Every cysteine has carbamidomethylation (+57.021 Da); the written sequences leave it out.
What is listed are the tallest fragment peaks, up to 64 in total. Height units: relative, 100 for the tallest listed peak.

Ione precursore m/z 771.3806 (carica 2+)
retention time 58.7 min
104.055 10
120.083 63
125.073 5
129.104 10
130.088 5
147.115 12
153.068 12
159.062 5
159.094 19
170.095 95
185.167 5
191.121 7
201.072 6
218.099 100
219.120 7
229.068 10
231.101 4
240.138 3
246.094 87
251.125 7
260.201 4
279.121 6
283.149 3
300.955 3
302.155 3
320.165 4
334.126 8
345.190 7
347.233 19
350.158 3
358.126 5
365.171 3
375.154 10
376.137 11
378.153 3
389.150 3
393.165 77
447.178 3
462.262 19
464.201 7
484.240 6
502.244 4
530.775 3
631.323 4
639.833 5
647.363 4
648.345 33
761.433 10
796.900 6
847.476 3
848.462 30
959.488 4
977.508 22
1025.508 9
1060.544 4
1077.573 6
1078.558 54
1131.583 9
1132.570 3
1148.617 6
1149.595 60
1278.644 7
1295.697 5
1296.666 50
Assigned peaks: y1 +K at 147.115, y2 +I at 260.201, y3 +S at 347.233, y4 +N(deam) at 462.262, y5 +W at 648.345, y6 +I at 761.433, y7 +S at 848.462, y8 +E at 977.508, y9 +T at 1078.558, y10 +A at 1149.595, y11 +F at 1296.666, b2 +NM at 246.094, b3 +F at 393.165, b4 +A at 464.201, y1-H2O at 129.104, y1-NH3 at 130.088, y5-NH3 at 631.323, y9-H2O at 1060.544, y9-H2O 2+ at 530.775, y10-H2O at 1131.583, y10-NH3 at 1132.570, y11-H2O at 1278.644, y11-H2O 2+ at 639.833, b2-NH3 at 229.068, b3-H2O at 375.154, b3-NH3 at 376.137, b4-NH3 at 447.178, a2 at 218.099, a3 at 365.171, internal-TE at 231.101, internal-MF-CO at 251.125, internal-MF at 279.121, internal-FAT-H2O at 302.155, internal-FAT at 320.165, internal-MFA at 350.158, internal-WN(deam)S at 389.150, imm M at 104.055, imm F at 120.083, imm W at 159.094
Peptide: NMFATESIWN(deam)SIK - 99%
Modified residues: deamidation on N10; Formula: C69H104N16O22S; Calculated monoisotopic mass: 1540.7232 Da; Intensity explained: 78%; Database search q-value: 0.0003; Observed mass: 1540.747 Da; Order not shown by the fragments: N1-M2

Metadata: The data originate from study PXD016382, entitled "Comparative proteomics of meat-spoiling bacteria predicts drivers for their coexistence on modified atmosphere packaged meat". Sample conditions: material: bacterial cells; medium: meat simulation medium; time: exponential growth phase. Digested with trypsin. The fragmentation method was HCD, and the measurements were made on Q Exactive HF-X.